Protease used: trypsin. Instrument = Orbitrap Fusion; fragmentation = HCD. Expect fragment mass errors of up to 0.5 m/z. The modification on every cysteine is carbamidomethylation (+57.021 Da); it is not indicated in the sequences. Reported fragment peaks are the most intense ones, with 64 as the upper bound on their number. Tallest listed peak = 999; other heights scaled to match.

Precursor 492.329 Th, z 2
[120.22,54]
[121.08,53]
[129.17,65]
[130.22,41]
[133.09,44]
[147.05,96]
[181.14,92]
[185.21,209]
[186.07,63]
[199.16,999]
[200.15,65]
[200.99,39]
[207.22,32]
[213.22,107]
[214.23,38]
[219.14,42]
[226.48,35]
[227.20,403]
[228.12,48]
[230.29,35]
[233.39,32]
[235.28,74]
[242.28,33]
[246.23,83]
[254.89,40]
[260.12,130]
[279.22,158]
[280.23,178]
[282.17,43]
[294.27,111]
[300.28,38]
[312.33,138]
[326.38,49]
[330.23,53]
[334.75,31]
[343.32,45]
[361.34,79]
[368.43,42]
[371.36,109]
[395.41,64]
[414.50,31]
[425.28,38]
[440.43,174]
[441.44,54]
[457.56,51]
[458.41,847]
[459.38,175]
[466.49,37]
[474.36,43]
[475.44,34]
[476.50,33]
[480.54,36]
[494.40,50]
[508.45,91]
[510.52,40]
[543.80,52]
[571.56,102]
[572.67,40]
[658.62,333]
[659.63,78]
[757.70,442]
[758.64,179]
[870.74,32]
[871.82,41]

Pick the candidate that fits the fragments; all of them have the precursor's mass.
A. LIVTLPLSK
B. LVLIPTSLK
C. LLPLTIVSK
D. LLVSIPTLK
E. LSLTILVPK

D, LLVSIPTLK. Matched b and y ions stand at 7 for A, 6 for B, 5 for C, 10 for D and 4 for E.

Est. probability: 99%
Explained peaks: {"y1-H2O": 129.17, "y1": 147.05, "a2": 199.16, "b2": 227.20, "y2-H2O": 242.28, "y2": 260.12, "b3": 326.38, "y3-H2O": 343.32, "y3": 361.34, "b4-H2O": 395.41, "y4-H2O": 440.43, "y4": 458.41, "y4 M+1": 459.38, "b5-H2O": 508.45, "y5": 571.56, "y5 M+1": 572.67, "y6": 658.62, "y6 M+1": 659.63, "y7": 757.70, "y7 M+1": 758.64, "y8": 870.74}